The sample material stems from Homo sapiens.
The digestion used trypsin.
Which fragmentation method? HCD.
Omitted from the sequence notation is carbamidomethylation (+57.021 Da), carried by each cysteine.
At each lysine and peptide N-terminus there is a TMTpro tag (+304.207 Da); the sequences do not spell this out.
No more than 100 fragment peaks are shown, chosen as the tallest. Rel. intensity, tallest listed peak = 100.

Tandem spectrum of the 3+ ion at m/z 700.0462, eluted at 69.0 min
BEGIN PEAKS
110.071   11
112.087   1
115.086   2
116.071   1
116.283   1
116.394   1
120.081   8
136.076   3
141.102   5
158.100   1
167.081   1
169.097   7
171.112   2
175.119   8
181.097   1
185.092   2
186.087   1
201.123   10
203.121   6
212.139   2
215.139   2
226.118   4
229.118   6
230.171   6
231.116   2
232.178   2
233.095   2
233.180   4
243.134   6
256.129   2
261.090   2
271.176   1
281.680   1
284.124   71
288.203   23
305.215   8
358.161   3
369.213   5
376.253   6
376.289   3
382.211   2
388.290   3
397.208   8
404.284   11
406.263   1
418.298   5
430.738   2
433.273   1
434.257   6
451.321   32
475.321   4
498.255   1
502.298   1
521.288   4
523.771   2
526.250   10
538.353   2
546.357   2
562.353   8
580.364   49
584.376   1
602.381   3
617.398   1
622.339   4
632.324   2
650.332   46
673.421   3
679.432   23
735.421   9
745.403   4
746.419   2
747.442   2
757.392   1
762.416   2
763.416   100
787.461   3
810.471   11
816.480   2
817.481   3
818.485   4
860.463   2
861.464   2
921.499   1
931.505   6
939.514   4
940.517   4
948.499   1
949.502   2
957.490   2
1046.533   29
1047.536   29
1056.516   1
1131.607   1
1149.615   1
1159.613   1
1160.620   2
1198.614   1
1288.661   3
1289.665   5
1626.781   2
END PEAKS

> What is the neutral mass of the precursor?
It comes to 2097.117 Da, via (m/z − 1.00728) × 3.

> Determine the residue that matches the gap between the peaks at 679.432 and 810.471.
Gap: 131.039 | Match: methionine (M) | Residue mass: 131.040

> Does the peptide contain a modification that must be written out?
No, none.

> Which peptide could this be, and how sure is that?
ESELPADLEMVEK - very high, 99%

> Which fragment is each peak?
451.321 = y1; 580.364 = y2; 679.432 = y3; 810.471 = y4; 939.514 = y5; 434.257 = b1; 521.288 = b2; 650.332 = b3; 763.416 = b4; 860.463 = b5; 931.505 = b6; 1046.533 = b7; 1159.613 = b8; 1288.661 = b9; 562.353 = y2-H2O; 281.680 = y2-H2O^2; 921.499 = y5-H2O; 1149.615 = y7-H2O; 632.324 = b3-H2O; 745.403 = b4-H2O; 406.263 = a1; 622.339 = a3; 735.421 = a4; 141.102 = int(PA-CO); 169.097 = int(PA); 201.123 = int(DL-CO); 203.121 = int(MV-CO); 215.139 = int(EL-CO); 229.118 = int(DL); 231.116 = int(MV); 233.095 = int(EM-CO); 243.134 = int(EL); 261.090 = int(EM); 284.124 = int(PAD); 358.161 = int(DLE); 397.208 = int(LPAD); 526.250 = int(PADLE); 305.215 = intact tag; 940.517 = y5 isotope; 1047.536 = b7 isotope; 1289.665 = b9 isotope

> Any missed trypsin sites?
No site was missed.

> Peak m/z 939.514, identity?
Ion: y5. m/z: 939.514. Corresponds to the last 5 residues (EMVEK), charge 1+.

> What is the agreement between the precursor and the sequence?
Calculation gives m/z 700.0460, hence an error of +0.3 ppm.